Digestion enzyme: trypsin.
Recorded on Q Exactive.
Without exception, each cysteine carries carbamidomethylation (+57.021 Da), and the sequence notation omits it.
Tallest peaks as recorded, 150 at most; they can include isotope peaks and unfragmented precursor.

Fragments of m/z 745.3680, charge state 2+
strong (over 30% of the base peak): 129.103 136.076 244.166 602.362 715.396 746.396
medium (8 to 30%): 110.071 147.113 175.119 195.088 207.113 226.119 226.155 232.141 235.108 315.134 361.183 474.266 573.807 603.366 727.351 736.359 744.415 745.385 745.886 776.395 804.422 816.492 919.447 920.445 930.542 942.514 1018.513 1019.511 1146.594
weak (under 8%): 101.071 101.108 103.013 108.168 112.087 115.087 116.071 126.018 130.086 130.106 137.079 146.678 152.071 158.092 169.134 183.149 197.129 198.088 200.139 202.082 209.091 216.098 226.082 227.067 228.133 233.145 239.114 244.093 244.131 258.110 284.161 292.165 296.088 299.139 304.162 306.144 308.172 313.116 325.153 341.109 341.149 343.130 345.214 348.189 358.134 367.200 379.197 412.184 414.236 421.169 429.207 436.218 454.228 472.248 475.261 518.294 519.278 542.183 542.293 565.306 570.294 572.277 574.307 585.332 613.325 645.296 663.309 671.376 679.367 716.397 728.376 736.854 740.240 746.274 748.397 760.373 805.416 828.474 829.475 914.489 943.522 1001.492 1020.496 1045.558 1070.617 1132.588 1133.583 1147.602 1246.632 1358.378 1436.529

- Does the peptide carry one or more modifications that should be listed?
  Negative.

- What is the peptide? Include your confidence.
  QDNSDNTIKIEGR 99%

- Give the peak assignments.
    175.12 y1
  232.14 y2
  361.18 y3
  474.27 y4
  602.36 y5
  816.49 y7
  930.54 y8
  1045.56 y9
  1132.59 y10
  1246.63 y11
  244.09 b2
  358.13 b3
  158.09 y1-NH3
  585.33 y5-NH3
  226.08 b2-H2O
  227.07 b2-NH3
  341.11 b3-NH3
  542.18 b5-H2O
  101.07 a1
  216.10 a2
  736.36 precursor-H2O++
  101.11 imm(K)
  112.09 imm(R-NH3)
  233.15 y2 M+1
  603.37 y5 M+1
  736.85 precursor-H2O++ M+1
  1133.58 y10 M+1

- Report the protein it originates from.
  RNA binding effector protein Scp160 (NCU03897, V5IM50), residues 987 to 999.